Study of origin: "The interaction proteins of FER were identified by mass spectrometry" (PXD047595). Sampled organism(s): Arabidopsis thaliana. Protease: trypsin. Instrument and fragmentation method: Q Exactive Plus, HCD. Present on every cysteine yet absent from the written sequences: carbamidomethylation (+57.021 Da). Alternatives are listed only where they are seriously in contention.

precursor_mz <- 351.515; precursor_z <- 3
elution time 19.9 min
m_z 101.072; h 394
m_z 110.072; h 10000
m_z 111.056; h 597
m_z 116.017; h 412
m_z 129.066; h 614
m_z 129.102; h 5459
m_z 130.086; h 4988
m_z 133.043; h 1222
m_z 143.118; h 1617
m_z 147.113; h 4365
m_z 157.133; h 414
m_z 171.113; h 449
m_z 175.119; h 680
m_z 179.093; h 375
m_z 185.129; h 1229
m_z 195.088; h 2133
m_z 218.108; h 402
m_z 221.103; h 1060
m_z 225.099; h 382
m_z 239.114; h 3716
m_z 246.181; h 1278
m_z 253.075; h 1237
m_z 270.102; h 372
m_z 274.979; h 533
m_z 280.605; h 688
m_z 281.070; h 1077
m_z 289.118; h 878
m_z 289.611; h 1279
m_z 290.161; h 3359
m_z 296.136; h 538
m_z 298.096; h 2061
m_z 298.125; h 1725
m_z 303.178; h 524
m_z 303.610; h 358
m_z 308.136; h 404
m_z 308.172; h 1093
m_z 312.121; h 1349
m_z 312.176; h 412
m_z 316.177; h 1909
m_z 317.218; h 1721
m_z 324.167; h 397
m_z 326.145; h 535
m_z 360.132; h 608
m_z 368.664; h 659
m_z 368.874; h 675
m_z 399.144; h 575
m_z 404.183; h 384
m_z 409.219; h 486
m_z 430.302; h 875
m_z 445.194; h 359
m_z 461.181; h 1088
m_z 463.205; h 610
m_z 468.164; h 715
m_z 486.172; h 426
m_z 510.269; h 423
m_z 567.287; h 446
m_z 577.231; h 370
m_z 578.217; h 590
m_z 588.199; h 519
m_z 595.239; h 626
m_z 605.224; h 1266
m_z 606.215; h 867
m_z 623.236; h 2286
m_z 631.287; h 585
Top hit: CHTSHIAVK [0.99]
PTMs: only the fixed ones; Molecular formula: C44H73N15O13S; Calculated monoisotopic mass: 1051.5233 Da; Intensity explained: 65%; Order not fixed by the main ion series: C1-H2
Identified fragments:
110.072 → immonium H
129.102 → y1-H2O+
130.086 → y1-NH3+
133.043 → a1+
143.118 → int. AV-CO
147.113 → y1+
157.133 → int. IA-CO
171.113 → int. AV
185.129 → int. IA
221.103 → int. HT-H2O
225.099 → int. SH
239.114 → int. HT
246.181 → y2+
270.102 → a2+
298.096 → b2+
308.136 → int. HTS-H2O
312.121 → b5++
317.218 → y3+
326.145 → int. HTS
368.664 → b6++
399.144 → b3+
404.183 → b7++
409.219 → int. SHIA
430.302 → y4+
463.205 → int. HTSH
468.164 → b4-H2O+
486.172 → b4+
595.239 → a5+
605.224 → b5-H2O+
623.236 → b5+